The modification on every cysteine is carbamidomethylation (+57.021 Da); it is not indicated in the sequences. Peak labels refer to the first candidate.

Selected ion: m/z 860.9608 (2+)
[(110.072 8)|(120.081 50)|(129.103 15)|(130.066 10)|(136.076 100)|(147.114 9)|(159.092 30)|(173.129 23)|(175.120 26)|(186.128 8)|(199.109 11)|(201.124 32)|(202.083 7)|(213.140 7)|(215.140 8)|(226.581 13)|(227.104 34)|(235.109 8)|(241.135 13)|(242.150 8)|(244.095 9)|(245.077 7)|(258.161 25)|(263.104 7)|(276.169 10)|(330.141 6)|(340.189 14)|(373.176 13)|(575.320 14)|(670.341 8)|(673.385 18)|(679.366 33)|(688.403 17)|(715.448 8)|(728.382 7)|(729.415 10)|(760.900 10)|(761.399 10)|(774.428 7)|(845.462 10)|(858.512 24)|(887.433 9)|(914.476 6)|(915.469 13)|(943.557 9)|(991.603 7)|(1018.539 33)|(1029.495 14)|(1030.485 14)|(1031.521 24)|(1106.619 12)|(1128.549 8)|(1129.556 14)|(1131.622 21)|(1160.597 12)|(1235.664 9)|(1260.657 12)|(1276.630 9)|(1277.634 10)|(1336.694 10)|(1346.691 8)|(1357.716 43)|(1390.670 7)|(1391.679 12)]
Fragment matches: 136.076 imm. Y; 173.129 a2; 175.120 y1; 199.109 int. PE-CO; 201.124 b2; 227.104 int. PE; 258.161 y2-H2O; 276.169 y2; 340.189 int. PEL; 575.320 y5; 679.366 y12++; 688.403 y6; 760.900 y13++; 761.399 y13++ M+1; 858.512 y8; 1018.539 y9; 1131.622 y10; 1260.657 y11; 1357.716 y12
Sequence: SLYPELCGILGLETR
Estimated probability: 90%
Modified residues: only the fixed ones
Theoretical neutral mass: 1719.8866 Da
Share of listed intensity explained: 49%
Bond coverage: 10 of 14
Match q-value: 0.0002
Measured neutral mass: 1719.907 Da
Order not fixed by the main ion series: S1-L2, G8-I9, G11-E13

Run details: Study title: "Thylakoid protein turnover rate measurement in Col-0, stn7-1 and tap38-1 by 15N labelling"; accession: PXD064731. Taxonomy: Arabidopsis thaliana. The study asks how state transitions affect thylakoid protein turnover in Arabidopsis. In vivo 15N labelling was used to measure turnover rates in wild type Col-0 and in stn7-1 and tap38-1 knockout mutants, which are locked in State I and State II respectively. Only two wild-type runs, at labelling time points T0 and T1, are present here. The sample: strain: Col-0; genotype: wild type; treatment: 15N metabolic labelling. The sample was digested using trypsin. How were the spectra acquired? On Orbitrap Exploris 240, using HCD.